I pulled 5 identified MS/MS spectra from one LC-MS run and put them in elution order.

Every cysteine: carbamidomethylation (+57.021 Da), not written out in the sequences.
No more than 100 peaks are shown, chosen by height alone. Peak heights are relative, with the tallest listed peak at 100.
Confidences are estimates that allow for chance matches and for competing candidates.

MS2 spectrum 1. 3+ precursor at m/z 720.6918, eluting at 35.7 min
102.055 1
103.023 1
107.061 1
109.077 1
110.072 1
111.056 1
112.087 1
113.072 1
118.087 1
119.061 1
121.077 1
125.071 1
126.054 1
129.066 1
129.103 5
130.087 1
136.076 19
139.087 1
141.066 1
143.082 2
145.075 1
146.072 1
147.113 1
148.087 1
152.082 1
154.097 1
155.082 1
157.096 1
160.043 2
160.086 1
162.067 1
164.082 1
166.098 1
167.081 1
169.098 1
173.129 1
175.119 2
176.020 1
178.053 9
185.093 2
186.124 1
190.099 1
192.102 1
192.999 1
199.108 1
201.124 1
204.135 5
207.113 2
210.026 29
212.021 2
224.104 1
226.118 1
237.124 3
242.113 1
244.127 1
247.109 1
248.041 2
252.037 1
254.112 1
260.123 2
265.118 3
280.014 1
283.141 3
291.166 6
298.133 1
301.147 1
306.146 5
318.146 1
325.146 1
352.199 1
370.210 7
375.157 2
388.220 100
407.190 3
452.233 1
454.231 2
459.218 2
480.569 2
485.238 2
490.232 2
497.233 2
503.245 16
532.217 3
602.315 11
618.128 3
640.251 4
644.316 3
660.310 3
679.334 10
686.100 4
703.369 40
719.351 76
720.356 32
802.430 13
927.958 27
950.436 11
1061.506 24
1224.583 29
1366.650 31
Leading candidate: AAYTTGDKKYSGDVTVDPSGK
Estimated probability: 90%
Precursor mass error: +7.1 ppm
Assignments: 125.071 [b2-H2O], 129.103 [y1-H2O], 130.087 [y1-NH3], 136.076 [immonium Y], 143.082 [b2], 147.113 [y1], 157.096 [internal-PS-CO], 167.081 [internal-PS-H2O], 173.129 [internal-VT-CO], 185.093 [internal-PS], 186.124 [y2-H2O], 201.124 [internal-VT], 204.135 [y2], 224.104 [internal-PSG-H2O], 237.124 [internal-YT-CO], 242.113 [internal-PSG], 247.109 [internal-YT-H2O], 260.123 [internal-TTG], 265.118 [internal-YT], 291.166 [y3], 306.146 [b3], 370.210 [y4-H2O], 388.220 [y4], 407.190 [b4], 485.238 [y5-H2O], 490.232 [b5-H2O], 503.245 [y5], 602.315 [y6], 703.369 [y7], 802.430 [y8], 927.958 [y18^2], 1061.506 [y11], 1224.583 [y12]

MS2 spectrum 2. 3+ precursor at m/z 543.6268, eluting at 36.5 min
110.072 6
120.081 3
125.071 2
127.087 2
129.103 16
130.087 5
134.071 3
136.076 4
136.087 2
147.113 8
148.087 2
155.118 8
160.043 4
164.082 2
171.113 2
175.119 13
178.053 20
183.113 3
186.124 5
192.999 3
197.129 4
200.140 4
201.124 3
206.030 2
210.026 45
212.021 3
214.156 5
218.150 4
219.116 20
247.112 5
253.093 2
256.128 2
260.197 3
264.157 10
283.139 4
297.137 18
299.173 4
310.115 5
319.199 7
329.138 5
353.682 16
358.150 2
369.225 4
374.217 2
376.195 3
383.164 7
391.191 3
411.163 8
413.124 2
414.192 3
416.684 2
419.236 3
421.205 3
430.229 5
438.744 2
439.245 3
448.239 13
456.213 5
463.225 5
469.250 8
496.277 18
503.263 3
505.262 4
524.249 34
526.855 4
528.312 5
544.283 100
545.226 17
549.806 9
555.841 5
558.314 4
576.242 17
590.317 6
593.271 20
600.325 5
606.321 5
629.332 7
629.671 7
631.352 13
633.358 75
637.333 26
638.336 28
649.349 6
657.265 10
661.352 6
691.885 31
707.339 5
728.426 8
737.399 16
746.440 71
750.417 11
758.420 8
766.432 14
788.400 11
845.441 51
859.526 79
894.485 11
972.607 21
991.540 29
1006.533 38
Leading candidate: M[Oxidation]VTGDHLLIGKETAK
Estimated probability: 99%
Precursor mass error: -1.1 ppm
Assignments: 110.072 [immonium H], 129.103 [y1-H2O], 130.087 [y1-NH3], 147.113 [y1], 183.113 [b2-CH4SO], 200.140 [y2-H2O], 201.124 [y2-NH3], 218.150 [y2], 219.116 [a2], 247.112 [b2], 310.115 [internal-GDH], 319.199 [y3], 329.138 [b6^2], 411.163 [internal-TGDH], 430.229 [y4-H2O], 448.239 [y4], 456.213 [b5-CH4SO], 593.271 [b6-CH4SO], 633.358 [y6], 657.265 [b6], 691.885 [y13^2], 728.426 [y7-H2O], 746.440 [y7], 859.526 [y8], 972.607 [y9]

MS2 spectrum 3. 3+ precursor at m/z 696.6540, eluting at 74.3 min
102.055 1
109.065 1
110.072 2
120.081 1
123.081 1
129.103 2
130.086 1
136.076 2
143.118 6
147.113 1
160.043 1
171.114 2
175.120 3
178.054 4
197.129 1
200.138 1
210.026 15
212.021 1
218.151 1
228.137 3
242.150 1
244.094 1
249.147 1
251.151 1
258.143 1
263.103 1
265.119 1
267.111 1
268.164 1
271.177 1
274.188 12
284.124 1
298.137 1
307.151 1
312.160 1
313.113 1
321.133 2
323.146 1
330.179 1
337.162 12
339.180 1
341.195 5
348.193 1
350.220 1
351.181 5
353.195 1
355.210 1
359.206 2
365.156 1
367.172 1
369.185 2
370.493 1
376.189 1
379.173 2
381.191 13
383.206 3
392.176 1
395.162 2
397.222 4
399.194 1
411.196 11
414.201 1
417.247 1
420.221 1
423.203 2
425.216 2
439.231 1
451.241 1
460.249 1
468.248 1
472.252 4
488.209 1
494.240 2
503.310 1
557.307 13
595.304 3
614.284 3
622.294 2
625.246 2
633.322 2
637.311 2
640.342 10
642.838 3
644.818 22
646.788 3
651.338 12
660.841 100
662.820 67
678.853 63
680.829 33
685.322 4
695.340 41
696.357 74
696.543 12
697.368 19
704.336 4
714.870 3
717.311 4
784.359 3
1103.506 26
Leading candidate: GLGAGDLAHEGGFSDM[Oxidation]PADVR
Estimated probability: 90%
Precursor mass error: +1.1 ppm
Assignments: 102.055 [immonium E], 110.072 [immonium H], 120.081 [immonium F], 143.118 [a2], 171.114 [b2], 175.120 [y1], 200.138 [a3], 228.137 [b3], 274.188 [y2], 460.249 [y4], 557.307 [y5], 640.342 [y6-CH4SO], 704.336 [y6], 717.311 [y13^2]

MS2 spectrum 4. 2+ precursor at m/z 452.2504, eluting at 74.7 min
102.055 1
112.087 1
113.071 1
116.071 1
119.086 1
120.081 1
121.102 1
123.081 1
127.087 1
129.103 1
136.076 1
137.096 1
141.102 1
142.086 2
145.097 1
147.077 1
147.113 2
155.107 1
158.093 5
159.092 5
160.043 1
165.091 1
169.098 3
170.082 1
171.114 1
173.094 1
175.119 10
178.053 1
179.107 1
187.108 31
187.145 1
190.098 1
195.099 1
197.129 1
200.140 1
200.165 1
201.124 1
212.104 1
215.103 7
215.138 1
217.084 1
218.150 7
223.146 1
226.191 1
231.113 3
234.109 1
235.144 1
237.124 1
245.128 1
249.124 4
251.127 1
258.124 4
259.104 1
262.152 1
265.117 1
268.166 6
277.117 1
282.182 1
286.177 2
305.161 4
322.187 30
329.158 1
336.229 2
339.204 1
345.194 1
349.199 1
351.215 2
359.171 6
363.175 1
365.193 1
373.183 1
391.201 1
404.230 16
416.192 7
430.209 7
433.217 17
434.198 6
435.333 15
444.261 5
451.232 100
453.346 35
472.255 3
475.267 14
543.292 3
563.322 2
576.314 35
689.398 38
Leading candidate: DVITAWAK
Estimated probability: 99%
Precursor mass error: +0.1 ppm
Assignments: 129.103 [y1-H2O], 145.097 [internal-TA-CO], 147.113 [y1], 159.092 [immonium W], 173.094 [internal-TA], 187.108 [a2], 187.145 [internal-IT-CO], 197.129 [internal-IT-H2O], 200.140 [y2-H2O], 201.124 [y2-NH3], 215.103 [b2], 215.138 [internal-IT], 218.150 [y2], 258.124 [internal-AW], 268.166 [internal-ITA-H2O], 286.177 [internal-ITA], 329.158 [internal-AWA], 359.171 [internal-TAW], 404.230 [y3], 430.209 [internal-TAWA], 472.255 [internal-ITAW], 475.267 [y4], 576.314 [y5], 689.398 [y6]

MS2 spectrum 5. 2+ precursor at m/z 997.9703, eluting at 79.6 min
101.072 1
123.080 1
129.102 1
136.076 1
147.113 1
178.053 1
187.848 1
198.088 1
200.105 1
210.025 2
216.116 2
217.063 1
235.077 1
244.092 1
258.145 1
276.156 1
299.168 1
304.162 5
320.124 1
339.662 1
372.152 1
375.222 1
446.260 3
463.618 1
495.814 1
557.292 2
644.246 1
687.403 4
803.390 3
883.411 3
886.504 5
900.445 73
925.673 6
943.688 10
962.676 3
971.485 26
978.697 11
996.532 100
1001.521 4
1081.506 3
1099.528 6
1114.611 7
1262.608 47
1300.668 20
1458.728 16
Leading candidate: SSSQM[Oxidation]SAGELDAQLQAVEK
Estimated probability: 90%
Precursor mass error: -0.1 ppm
Assignments: 101.072 [immonium Q], 129.102 [y1-H2O], 147.113 [y1], 244.092 [b3-H2O], 258.145 [y2-H2O], 276.156 [y2], 299.168 [internal-QAV], 372.152 [b4-H2O], 375.222 [y3], 446.260 [y4], 557.292 [y5-NH3], 687.403 [y6], 803.390 [y15^2], 886.504 [y8], 1001.521 [y9], 1114.611 [y10], 1300.668 [y12], 1458.728 [y14]

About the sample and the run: The sample derives from Chlamydomonas reinhardtii. Enzymatic digestion was performed using trypsin. Measured on Q Exactive HF.